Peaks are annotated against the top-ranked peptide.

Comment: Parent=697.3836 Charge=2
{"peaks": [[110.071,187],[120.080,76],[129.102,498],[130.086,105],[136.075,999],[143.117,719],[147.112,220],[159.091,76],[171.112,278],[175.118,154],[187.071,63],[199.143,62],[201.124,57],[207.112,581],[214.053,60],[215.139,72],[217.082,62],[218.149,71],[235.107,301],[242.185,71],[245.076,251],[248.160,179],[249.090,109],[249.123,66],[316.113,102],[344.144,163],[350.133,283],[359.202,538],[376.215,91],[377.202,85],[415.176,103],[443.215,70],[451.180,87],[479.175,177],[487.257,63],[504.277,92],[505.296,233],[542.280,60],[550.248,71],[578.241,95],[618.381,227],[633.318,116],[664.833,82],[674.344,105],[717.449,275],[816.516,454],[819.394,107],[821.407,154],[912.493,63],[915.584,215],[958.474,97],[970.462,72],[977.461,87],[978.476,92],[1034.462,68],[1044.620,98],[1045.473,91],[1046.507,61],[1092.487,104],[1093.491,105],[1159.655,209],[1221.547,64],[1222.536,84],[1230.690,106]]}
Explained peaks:
147.11,y1
248.16,y2
377.20,y3
505.30,y4
618.38,y5
717.45,y6
816.52,y7
915.58,y8
1044.62,y9
1159.66,y10
1230.69,y11
235.11,b2
350.13,b3
479.18,b4
578.24,b5
129.10,y1-18
130.09,y1-17
207.11,a2
451.18,a4
550.25,a5
187.07,int. AD
199.14,int. VV
217.08,int. DE-28
242.19,int. IK
245.08,int. DE
316.11,int. ADE
344.14,int. DEV
443.22,int. DEVV
136.08,immonium Y
Top candidate: YADEVVVIKETK
How sure: very strong
PTMs: none; Monoisotopic mass: 1392.7500 Da; Error: +1.9 ppm; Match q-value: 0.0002; Precursor neutral mass: 1392.753 Da; Order not shown by the fragments: none

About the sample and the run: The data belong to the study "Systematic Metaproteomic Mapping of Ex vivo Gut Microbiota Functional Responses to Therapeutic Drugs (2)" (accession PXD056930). Proteolysis: trypsin. Instrument = Orbitrap Exploris 480; fragmentation = HCD.